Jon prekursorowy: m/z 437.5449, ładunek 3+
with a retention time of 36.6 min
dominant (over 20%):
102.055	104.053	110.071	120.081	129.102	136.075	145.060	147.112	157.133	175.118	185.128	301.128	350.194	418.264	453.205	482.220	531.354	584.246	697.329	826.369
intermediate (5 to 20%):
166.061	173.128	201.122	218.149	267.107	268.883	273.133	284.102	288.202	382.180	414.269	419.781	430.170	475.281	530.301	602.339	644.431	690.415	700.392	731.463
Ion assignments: 102.06 [imm(E)] | 104.05 [imm(M)] | 110.07 [imm(H)] | 136.08 [imm(Y)] | 157.13 [a2] | 175.12 [y1] | 185.13 [b2] | 267.11 [internal-HE] | 273.13 [internal-YH-CO] | 301.13 [internal-YH] | 430.17 [internal-YHE] | 453.21 [y3] | 482.22 [y7++] | 584.25 [y4] | 697.33 [y5] | 826.37 [y6]
Potential peptides:
1. ALYHELMYDR	99%
Mods: none | Theoretical neutral mass: 1309.6125 Da | Error: +0.3 ppm | Matched intensity: 57% | Bonds covered: 7 of 9 | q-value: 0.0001 | From protein: ATP-dependent RNA helicase ROK1 (ROK1, P45818)

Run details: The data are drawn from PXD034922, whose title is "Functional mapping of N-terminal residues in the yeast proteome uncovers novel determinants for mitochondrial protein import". In terms of species, the sample is from Saccharomyces cerevisiae. Sample details: strain: BY4741; material: cells; genotype: NAT3-protein A tagged; treatment: bait Nat3p (NatB); extract: IgG affinity purification of translating ribosomes (sel-TRAP). Peptides were generated by digestion with trypsin. Instrument used: Q Exactive. Fragmentation used: HCD.